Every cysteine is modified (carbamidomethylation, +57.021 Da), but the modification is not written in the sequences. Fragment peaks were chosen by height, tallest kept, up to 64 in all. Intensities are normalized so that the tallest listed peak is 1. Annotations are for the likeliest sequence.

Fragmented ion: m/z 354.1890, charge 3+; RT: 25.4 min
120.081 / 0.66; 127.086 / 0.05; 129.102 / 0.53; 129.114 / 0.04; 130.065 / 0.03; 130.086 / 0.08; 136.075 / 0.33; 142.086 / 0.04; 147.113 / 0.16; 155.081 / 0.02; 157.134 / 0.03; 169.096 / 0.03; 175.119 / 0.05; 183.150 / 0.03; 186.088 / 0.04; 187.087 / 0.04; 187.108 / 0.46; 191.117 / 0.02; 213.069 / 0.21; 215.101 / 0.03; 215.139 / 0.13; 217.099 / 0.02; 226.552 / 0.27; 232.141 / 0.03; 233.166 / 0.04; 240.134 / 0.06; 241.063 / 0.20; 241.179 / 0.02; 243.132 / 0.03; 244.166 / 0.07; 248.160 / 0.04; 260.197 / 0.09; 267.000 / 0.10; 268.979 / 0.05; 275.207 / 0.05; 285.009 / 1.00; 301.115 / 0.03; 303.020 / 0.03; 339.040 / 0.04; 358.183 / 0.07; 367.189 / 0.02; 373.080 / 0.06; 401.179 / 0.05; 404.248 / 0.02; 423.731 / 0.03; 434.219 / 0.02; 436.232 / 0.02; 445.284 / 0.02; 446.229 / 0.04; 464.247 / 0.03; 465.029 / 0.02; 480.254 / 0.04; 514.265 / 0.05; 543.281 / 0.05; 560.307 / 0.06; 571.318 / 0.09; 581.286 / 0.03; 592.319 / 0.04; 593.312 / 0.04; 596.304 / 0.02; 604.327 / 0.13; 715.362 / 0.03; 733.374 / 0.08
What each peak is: 129.102 = y1-18; 130.086 = y1-17; 147.113 = y1; 187.108 = a2; 215.101 = b2; 275.207 = y2; 358.183 = y6-18(2+); 367.189 = y6(2+); 404.248 = y3; 423.731 = y7(2+); 604.327 = y5; 715.362 = y6-18; 733.374 = y6
Putative peptide: DVLEEAEKK - confident
Chemical formula: C45H77N11O18; Theoretical neutral mass: 1059.5448 Da; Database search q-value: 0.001; Protein match: Chemotaxis protein CheA (Ferpe_0477, H9UAS3); Residues: 174-182; Protein's organism: Fervidobacterium pennivorans; Precursor neutral mass: 1059.545 Da

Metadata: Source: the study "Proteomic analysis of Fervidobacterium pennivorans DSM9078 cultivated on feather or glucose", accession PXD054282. The material is from Fervidobacterium pennivorans DSM 9078. Sample details: strain: DSM 9078; genome: CP003260. The digesting enzyme was trypsin. The measurements were made on Orbitrap Exploris 480.